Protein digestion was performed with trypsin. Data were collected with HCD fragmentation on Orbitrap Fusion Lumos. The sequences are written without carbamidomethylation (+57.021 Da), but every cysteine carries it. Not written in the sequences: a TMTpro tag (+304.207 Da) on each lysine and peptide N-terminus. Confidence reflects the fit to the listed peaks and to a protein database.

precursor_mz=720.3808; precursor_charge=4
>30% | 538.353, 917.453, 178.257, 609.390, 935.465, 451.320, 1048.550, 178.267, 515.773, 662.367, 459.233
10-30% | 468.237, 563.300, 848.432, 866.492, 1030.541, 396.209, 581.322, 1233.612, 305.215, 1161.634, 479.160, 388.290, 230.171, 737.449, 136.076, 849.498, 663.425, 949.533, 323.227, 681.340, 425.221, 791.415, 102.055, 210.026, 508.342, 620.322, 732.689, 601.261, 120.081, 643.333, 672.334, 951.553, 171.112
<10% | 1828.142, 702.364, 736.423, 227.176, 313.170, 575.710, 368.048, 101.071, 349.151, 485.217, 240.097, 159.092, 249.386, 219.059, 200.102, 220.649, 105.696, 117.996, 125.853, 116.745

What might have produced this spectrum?
EEVEGSLLLGSVQGYM[+15.9949]EQASK - 99%

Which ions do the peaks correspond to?
  101.071 immonium Q
  102.055 immonium E
  136.076 immonium Y
  171.112 int(LG)
  200.102 int(QA)
  227.176 int(LL)
  305.215 cleaved tag
  349.151 int(QGY)
  451.320 y_1
  538.353 y_2
  563.300 b_2
  609.390 y_3
  662.367 b_3
  672.334 y_9-H2O++
  681.340 y_9++
  737.449 y_4
  791.415 b_4
  848.432 b_5
  866.492 y_5
  917.453 b_6-H2O
  935.465 b_6
  949.533 y_6-CH4SO
  1030.541 b_7-H2O
  1048.550 b_7
  1161.634 b_8
  1233.612 y_8

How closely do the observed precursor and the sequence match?
A theoretical m/z of 720.3804 puts the error at +0.5 ppm.